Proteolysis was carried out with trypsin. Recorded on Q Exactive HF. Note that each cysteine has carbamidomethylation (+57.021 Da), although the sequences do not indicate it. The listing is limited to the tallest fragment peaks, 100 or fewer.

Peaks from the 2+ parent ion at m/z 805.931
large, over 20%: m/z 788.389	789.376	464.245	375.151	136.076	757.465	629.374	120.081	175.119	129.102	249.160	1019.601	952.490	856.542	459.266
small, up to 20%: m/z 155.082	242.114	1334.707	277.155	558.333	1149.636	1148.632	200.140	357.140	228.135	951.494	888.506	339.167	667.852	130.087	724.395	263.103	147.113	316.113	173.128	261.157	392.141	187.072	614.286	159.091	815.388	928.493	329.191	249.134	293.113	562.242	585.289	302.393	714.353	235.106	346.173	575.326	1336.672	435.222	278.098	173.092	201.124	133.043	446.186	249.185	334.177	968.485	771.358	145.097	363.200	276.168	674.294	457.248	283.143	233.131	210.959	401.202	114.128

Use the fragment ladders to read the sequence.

Charge 2+ and m/z 805.931 put the neutral mass of the precursor at 1609.847 Da.

y series | from C-terminus | start H2O + H+ (19.018):
y1 175.119: +156.101 = R
y? 459.266: +284.147 = a gap that may be F + H, or Q + R (this step gives no order)
y? 558.333: +99.067 = V
y? 629.374: +71.041 = A
y? 757.465: +128.091 = K
y? 856.542: +99.077 = V
y? 1019.601: +163.059 = Y
y? 1148.632: +129.031 = E
y? 1334.707: +186.075 = a gap that may be W, or A + D, or E + G (this step gives no order)
Going from the last y ion to the whole peptide (MH+): 276.15 = a gap that may be L/I + Y (this step gives no order)

The b ladder begins at 1.007 (a proton) and is read from the N-terminus:
b2 277.155: +276.148 = a gap that may be L/I + Y (this step gives no order)
b3 334.177: +57.022 = G

b 334.177 plus y 1148.632 differs from the neutral mass plus two protons by 129.05 = E

Reading, N- to C-terminus: <gap 276.148>GEEYVKAV<gap 284.147>R (unresolved stretches are given as masses).

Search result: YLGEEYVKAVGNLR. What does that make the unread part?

276.148: YL, 276.147 by calculation
284.147: GNL, 284.148 by calculation
Its calculated mass is 1609.846 Da, and the precursor gives 1609.847.

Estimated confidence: 99%
Peak assignments:
| m/z | ion |
|---|---|
| 136.076 | imm. Y |
| 175.119 | y1 |
| 228.135 | int AVG |
| 249.160 | a2 |
| 277.155 | b2 |
| 316.113 | int GEE |
| 334.177 | b3 |
| 459.266 | y4 |
| 558.333 | y5 |
| 629.374 | y6 |
| 667.852 | y12++ |
| 724.395 | y13++ |
| 757.465 | y7 |
| 856.542 | y8 |
| 1019.601 | y9 |
| 1148.632 | y10 |
| 1149.636 | y10 isotope |
| 1334.707 | y12 |